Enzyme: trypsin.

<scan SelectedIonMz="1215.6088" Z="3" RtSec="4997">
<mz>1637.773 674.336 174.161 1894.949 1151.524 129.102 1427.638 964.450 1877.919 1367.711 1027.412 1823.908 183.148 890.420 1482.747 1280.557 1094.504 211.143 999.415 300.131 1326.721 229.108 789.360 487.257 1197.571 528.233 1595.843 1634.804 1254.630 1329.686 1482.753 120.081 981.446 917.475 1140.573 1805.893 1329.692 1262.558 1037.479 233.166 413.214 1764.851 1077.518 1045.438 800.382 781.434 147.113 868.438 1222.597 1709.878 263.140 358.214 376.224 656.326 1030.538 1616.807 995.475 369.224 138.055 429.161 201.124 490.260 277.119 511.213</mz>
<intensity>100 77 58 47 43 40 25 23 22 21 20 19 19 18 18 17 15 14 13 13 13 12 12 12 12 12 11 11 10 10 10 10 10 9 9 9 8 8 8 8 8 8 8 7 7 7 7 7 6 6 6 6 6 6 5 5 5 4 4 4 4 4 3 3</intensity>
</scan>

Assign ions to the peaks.
120.081  imm. F
129.102  y1-H2O
147.113  y1
183.148  int LP-CO
211.143  int LP
233.166  a2
277.119  int FE
300.131  int NNA
358.214  int PIF
413.214  int INNA
429.161  int PSDE
487.257  int PIFE
490.260  y4
528.233  int PSDEV
656.326  y6-H2O
674.336  y6
789.360  y7
800.382  b7
890.420  y8
1037.479  y9
1094.504  y10
1140.573  b10
1151.524  y11
1254.630  b11
1262.558  y12-H2O
1280.557  y12
1367.711  b12
1427.638  y13
1482.747  b13
1595.843  b14
1637.773  y15
1709.878  b15
1805.893  b16-H2O
1823.908  b16
1877.919  b17-NH3
1894.949  b17

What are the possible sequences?
IFSSMPHLINNIDINNALPIFEGGFTDPSDEVK, probability 99%

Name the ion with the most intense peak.
m/z 1637.773 = y15; the last 15 residues (PIFEGGFTDPSDEVK), charge 1+.